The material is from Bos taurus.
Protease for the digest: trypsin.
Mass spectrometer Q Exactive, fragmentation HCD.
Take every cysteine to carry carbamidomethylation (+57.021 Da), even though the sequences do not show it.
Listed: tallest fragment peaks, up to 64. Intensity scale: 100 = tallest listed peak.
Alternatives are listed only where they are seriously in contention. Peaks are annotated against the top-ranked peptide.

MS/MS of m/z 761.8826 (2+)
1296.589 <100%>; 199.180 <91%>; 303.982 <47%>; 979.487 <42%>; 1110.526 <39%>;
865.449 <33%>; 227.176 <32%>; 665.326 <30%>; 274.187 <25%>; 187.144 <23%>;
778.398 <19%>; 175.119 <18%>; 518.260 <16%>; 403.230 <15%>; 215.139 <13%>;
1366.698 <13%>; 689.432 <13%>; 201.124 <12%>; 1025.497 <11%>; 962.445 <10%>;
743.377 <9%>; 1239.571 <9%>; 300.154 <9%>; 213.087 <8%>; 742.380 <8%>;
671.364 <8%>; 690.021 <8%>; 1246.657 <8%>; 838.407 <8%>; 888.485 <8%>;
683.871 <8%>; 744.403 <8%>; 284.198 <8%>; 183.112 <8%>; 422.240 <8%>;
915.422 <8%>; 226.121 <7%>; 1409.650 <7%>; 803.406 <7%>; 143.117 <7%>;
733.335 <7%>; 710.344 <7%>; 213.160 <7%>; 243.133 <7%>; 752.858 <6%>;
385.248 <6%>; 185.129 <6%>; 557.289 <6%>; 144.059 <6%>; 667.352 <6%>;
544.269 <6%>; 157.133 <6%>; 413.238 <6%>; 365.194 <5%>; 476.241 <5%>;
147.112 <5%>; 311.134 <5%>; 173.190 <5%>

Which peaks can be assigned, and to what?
{"y1+ +R": 175.119, "y2+ +V": 274.187, "y3+ +E": 403.230, "y4+ +D": 518.260, "y5+ +F": 665.326, "y7+ +SL": 865.449, "y8+ +N": 979.487, "y9+ +M": 1110.526, "y10+ +E": 1239.571, "y11+ +G": 1296.589, "b2+ +LI": 227.176, "b3+ +G": 284.198, "b4+ +E": 413.238, "a2+": 199.180, "a4+": 385.248, "int. SL-H2O": 183.112, "int. SL": 201.124, "int. IGE": 300.154}

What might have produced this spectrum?
LIGEMNSLFDEVR [99%]

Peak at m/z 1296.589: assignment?
The ion observed at m/z 1296.589 is y11+. It represents the last 11 residues (GEMNSLFDEVR), charge 1+.

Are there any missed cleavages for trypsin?
There are none.